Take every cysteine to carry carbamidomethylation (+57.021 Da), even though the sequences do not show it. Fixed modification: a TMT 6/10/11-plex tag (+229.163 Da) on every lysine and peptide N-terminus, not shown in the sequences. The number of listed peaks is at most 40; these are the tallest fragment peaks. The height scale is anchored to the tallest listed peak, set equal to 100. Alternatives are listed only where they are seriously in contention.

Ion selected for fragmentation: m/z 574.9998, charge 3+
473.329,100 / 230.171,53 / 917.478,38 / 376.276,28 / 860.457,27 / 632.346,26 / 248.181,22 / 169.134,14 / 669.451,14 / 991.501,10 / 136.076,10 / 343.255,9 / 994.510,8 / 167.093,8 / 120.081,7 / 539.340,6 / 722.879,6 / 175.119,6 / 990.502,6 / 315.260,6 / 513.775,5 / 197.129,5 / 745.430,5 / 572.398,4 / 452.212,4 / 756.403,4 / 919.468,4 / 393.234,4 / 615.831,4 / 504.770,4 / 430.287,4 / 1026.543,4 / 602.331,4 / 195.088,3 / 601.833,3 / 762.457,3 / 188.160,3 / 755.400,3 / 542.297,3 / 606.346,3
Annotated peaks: int. GH-CO (167.093); int. PV-CO (169.134); int. GH (195.088); int. PV (197.129); cleaved tag (230.171); a1 (315.260); b1 (343.255); y1 (376.276); b2 (430.287); y2 (473.329); y3 (572.398); b4 (632.346); y4 (669.451); b5 (745.430); b6 (860.457); b7 (917.478)
Peptide call: ISSDLDGHPVPK
Estimated confidence: 0.99
Mods: only the fixed ones
Elemental formula: C71[13C]8H129N17[15N]2O23
Calculated monoisotopic mass: 1721.9718 Da
Precursor mass error: +3.4 ppm
Share of listed intensity explained: 72%
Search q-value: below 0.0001
Protein match: Transketolase (Tkt, P40142)
Location: 103-114
Taxon: Mus musculus
Order not shown by the fragments: S3-D4

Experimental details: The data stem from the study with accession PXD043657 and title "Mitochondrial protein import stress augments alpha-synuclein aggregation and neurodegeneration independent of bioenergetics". The biological material was derived from Mus musculus. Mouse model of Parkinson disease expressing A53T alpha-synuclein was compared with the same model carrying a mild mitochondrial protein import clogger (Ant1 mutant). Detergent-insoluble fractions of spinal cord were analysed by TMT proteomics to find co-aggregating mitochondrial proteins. Sample details: material: spinal cord, Triton X-100 insoluble fraction; extract: 0.5% Triton X-100 insoluble fraction. For digestion, trypsin was used. The mass spectrometer was Orbitrap Fusion Lumos.